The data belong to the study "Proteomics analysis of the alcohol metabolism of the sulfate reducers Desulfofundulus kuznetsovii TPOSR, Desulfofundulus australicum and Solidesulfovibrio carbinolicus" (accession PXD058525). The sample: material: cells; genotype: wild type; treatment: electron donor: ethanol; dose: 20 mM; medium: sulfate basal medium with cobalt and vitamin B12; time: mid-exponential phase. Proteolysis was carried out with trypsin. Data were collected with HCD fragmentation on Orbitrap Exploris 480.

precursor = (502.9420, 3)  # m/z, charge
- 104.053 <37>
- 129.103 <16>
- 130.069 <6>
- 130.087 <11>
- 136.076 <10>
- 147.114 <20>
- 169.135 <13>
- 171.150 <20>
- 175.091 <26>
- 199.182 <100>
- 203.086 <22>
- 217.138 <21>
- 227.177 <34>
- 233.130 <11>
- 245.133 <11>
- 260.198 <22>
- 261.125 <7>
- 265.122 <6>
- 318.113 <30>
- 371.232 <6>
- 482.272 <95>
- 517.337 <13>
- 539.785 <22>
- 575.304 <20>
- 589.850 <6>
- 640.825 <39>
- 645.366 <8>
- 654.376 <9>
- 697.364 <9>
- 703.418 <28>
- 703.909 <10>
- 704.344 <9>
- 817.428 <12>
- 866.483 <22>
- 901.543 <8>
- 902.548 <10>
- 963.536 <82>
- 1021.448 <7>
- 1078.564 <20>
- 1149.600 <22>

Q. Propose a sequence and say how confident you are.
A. LLMADPYWKELK
Confidence in the match: secure, 99%

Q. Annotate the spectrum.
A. a2 = 199.182; y7++ = 482.272; y7 = 963.536; y10++ = 640.825; immonium M = 104.053; b2 = 227.177; int. MAD = 318.113; y5 = 703.418; int. MA-CO = 175.091; y8++ = 539.785; y2 = 260.198; y9 = 1149.600; int. MA = 203.086; y6 = 866.483; int. LM-CO = 217.138; y9++ = 575.304; y1 = 147.114; y8 = 1078.564; y1-H2O = 129.103; y4 = 517.337; int. PYWKEL = 817.428; int. LM = 245.133; int. PY-CO = 233.130; y1-NH3 = 130.087; immonium Y = 136.076; y11++ = 697.364; int. PYWKE = 704.344; int. PY = 261.125; y3-H2O = 371.232

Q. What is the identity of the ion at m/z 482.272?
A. Peak at m/z 482.272, assigned y7++: the last 7 residues (PYWKELK), charge 2+.

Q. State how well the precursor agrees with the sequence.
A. The calculated m/z equals 502.9390; accordingly, the error equals +5.9 ppm.

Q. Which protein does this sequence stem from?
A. Amino acid ABC transporter substrate-binding protein (C3Y92_06655, A0A4P6HIF3, Solidesulfovibrio carbinolicus), residues 234 to 245.

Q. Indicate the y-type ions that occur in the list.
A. y1, y2, y4, y5, y6, y7, y8, y9, y10 and y11.